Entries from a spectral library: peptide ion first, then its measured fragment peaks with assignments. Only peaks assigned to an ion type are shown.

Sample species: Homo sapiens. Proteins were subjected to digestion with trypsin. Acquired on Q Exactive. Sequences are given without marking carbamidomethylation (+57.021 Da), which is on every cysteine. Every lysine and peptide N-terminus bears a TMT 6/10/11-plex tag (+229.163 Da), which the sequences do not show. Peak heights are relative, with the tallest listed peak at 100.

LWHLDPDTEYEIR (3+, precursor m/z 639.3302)
1022.480,100 [y_8]
666.393,80 [b_3]
343.254,63 [b_1]
529.334,58 [b_2]
810.399,52 [y_6]
894.504,51 [b_5]
110.071,47 [imm H]
288.203,41 [y_2]
230.170,38 [whole tag]
175.119,30 [y_1]
925.427,28 [y_7]
580.309,26 [y_4]
315.260,21 [a_1]
213.087,15 [internal DP]
501.338,14 [a_2]
709.352,10 [y_5]
366.177,9 [internal HLD]
293.114,9 [internal EY]
1137.508,8 [y_9]
185.092,8 [internal DP-CO]
443.178,8 [internal PDTE]
328.115,7 [internal DPD]
271.177,7 [y_2-NH3]
136.076,7 [imm Y]
314.134,7 [internal PDT]
158.093,6 [y_1-NH3]
1004.471,6 [y_8-H2O]
907.417,5 [y_7-H2O]
324.146,5 [internal WH]
779.478,5 [b_4]
606.241,4 [internal PDTEY]
296.151,4 [internal WH-CO]
735.284,4 [internal PDTEYE]
265.119,4 [internal EY-CO]
394.161,4 [internal TEY]
417.246,4 [y_3]
Match confidence: firm, 99%

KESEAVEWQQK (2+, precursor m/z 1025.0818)
230.170,100 [whole tag]
932.550,32 [b_4]
1003.586,29 [b_5]
1231.699,27 [b_7]
376.276,21 [y_1]
587.430,20 [b_1]
504.337,14 [y_2]
1102.656,12 [b_6]
975.589,12 [a_5]
716.473,11 [b_2]
904.553,11 [a_4]
559.435,10 [a_1]
818.473,10 [y_4]
688.478,8 [a_2]
632.396,8 [y_3]
1074.660,6 [a_6]
947.520,6 [y_5]
159.091,5 [imm W]
551.829,5 [b_6²⁺]
803.507,5 [b_3]
1203.699,5 [a_7]
775.513,5 [a_3]
615.365,4 [y_3-NH3]
101.071,2 [imm Q]
Match confidence: firm, 99%

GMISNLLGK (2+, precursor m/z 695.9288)
230.170,100 [whole tag]
418.232,68 [b_2]
732.392,63 [b_5]
433.297,60 [y_2]
845.474,46 [b_6]
546.382,36 [y_3]
287.192,34 [b_1]
390.237,34 [a_2]
531.316,33 [b_3]
860.541,29 [y_6]
376.276,26 [y_1]
817.480,23 [a_6]
958.560,23 [b_7]
618.348,21 [b_4]
503.321,20 [a_3]
659.465,14 [y_4]
704.397,12 [a_5]
773.509,12 [y_5]
973.624,11 [y_7]
259.197,9 [a_1]
1015.581,7 [b_8]
315.167,7 [internal ISN]
714.382,6 [b_5-H2O]
202.082,5 [internal SN]
1104.673,5 [y_8]
590.352,4 [a_4]
686.921,3 [precursor-H2O²⁺]
600.334,3 [b_4-H2O]
428.251,2 [internal ISNL]
756.481,2 [y_5-NH3]
104.053,2 [imm M]
Match confidence: firm, 99%

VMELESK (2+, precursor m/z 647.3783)
230.170,100 [whole tag]
329.239,30 [b_1]
589.322,29 [b_3]
301.243,28 [a_1]
463.308,26 [y_2]
965.520,18 [y_6]
831.446,15 [b_5]
460.279,14 [b_2]
705.434,12 [y_4]
702.404,12 [b_4]
376.276,11 [y_1]
592.350,11 [y_3]
834.476,10 [y_5]
561.326,9 [a_3]
918.478,4 [b_6]
261.090,4 [internal ME]
803.450,3 [a_5]
674.412,3 [a_4]
432.286,3 [a_2]
816.470,2 [y_5-H2O]
574.342,2 [y_3-H2O]
Match confidence: firm, 99%